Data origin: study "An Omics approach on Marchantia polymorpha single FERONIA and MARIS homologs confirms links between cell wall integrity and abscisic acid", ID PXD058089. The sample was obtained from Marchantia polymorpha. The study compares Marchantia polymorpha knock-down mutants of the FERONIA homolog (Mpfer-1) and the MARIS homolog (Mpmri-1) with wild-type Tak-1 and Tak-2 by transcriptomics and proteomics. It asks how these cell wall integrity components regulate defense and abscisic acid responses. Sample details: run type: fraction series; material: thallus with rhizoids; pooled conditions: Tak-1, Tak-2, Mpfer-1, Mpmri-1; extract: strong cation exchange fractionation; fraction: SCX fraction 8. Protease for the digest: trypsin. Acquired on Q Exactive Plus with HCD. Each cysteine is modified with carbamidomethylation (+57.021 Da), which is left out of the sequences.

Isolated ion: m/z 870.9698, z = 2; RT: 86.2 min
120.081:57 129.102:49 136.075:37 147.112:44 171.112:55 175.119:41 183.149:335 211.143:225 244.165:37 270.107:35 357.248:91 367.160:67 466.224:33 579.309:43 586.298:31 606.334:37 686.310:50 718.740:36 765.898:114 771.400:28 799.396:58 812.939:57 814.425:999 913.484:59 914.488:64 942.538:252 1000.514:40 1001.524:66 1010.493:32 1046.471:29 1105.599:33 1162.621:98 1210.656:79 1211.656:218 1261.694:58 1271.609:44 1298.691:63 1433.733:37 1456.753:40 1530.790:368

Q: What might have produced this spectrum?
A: LPPGDVGYPGGIFNPLK
Reliability: 0.99

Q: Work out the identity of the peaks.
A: Imm-F (120.081), y1-H2O (129.102), Imm-Y (136.075), y1 (147.112), GI internal (171.112), a2 (183.149), b2 (211.143), PGD internal (270.107), y3 (357.248), PPGD internal (367.160), b6 (579.309), PGGIFN internal (586.298), y15++ (765.898), a8 (771.400), b8 (799.396), y16++ (814.425), y9 (942.538), b11 (1010.493), y10 (1105.599), y11 (1162.621), y12 (1261.694), y14 (1433.733), y15 (1530.790)

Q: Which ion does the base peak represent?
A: What appears at m/z 814.425 is y16++, namely the last 16 residues (PPGDVGYPGGIFNPLK), charge 2+.